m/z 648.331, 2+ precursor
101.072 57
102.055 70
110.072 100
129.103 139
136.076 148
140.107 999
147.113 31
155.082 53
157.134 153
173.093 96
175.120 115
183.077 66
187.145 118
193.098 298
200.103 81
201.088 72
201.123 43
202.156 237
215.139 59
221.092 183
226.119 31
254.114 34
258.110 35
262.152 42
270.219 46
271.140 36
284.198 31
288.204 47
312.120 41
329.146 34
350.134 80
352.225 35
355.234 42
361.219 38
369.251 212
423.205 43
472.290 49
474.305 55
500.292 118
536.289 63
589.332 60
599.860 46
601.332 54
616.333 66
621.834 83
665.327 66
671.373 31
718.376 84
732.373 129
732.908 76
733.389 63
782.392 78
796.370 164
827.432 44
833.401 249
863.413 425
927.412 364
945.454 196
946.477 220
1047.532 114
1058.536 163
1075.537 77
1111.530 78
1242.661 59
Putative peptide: K(prop)K(prop)MMEIM(ox)TR [90%]
Modifications: propionylation on K1, propionylation on K2 and oxidation on M7 | Chemical formula: C54H98N14O16S3 | Intensity explained: 32% | Neutral mass: 1294.647 Da | Order not shown by the fragments: M7-T8
Marked peaks: 863.413 [y7-CH4SO] | 927.412 [y7] | 369.251 [b2] | 796.370 [y6] | 157.134 [a1] | 732.373 [y6-CH4SO] | 500.292 [b3] | 175.120 [y1] | 1047.532 [y8-CH4SO] | 1111.530 [y8] | 102.055 [imm E] | 665.327 [y5] | 616.333 [precursor-CH4SO++] | 536.289 [y4] | 601.332 [y5-CH4SO] | 472.290 [a3] | 423.205 [y3] | 352.225 [b2-NH3]

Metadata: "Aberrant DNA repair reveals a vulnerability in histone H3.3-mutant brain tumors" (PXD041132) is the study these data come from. The origin of the sample is Homo sapiens. Sample conditions: strain: U2OS; material: cells (histone gel bands from total extract). The protein sample was treated with trypsin for digestion. Fragmentation was carried out by HCD, with Q Exactive HF as the instrument.